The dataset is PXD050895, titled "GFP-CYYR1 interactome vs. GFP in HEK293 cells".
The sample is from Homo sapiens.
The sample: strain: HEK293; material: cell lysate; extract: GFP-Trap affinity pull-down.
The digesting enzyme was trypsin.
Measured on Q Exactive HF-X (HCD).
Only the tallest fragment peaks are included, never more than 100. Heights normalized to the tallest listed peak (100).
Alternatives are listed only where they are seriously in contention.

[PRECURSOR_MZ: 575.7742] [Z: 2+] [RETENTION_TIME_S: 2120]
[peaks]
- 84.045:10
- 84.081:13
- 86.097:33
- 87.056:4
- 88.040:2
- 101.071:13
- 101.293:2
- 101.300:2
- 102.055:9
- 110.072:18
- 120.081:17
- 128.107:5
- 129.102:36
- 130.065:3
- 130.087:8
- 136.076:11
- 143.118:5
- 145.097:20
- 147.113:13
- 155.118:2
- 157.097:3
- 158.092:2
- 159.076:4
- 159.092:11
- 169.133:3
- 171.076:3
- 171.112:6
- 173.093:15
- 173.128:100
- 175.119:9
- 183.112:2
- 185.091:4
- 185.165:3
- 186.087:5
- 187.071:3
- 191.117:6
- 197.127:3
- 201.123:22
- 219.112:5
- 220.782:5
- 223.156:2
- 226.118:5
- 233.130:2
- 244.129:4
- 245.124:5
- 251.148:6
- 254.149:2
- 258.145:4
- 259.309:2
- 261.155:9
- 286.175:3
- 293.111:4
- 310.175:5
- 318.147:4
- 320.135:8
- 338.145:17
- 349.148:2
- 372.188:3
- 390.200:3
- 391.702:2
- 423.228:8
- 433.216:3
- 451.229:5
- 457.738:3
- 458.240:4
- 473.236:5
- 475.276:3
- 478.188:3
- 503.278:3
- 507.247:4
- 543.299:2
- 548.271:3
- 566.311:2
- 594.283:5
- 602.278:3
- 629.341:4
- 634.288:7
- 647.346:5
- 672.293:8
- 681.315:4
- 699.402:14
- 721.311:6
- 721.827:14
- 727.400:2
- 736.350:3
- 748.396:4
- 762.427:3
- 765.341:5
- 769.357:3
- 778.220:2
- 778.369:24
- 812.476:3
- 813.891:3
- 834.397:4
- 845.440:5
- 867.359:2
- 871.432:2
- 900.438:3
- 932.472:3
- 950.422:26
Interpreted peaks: [(84.045, "immonium E-H2O"), (84.081, "immonium K-NH3"), (101.071, "immonium Q"), (102.055, "immonium E"), (129.102, "y1-H2O"), (130.087, "y1-NH3"), (136.076, "immonium Y"), (147.113, "y1"), (173.128, "a2"), (183.112, "b2-H2O"), (201.123, "b2"), (258.145, "b3"), (310.175, "y2"), (349.148, "int GQY"), (473.236, "y3"), (478.188, "int GQYE"), (602.278, "y4"), (765.341, "y5"), (950.422, "y7")]
Top candidate: TVGQYEYYK [99%]
Modifications: none; Formula: C54H75N11O17; Theoretical neutral mass: 1149.5342 Da; Mass error: -0.3 ppm; Share of listed intensity explained: 39%; Backbone bonds with an ion: 7 of 8; From protein: Ephrin-B2 (EFNB2, P52799); Location: 69-77; Organism: Homo sapiens; Precursor neutral mass: 1149.534 Da; Stretches of unproven order: T1-V2
Probably mixed in: AFSPTTVNTGR (2+), giving y1 175.119, b2 219.112, y6 647.346, y7 748.396, y8 845.440, y9 932.472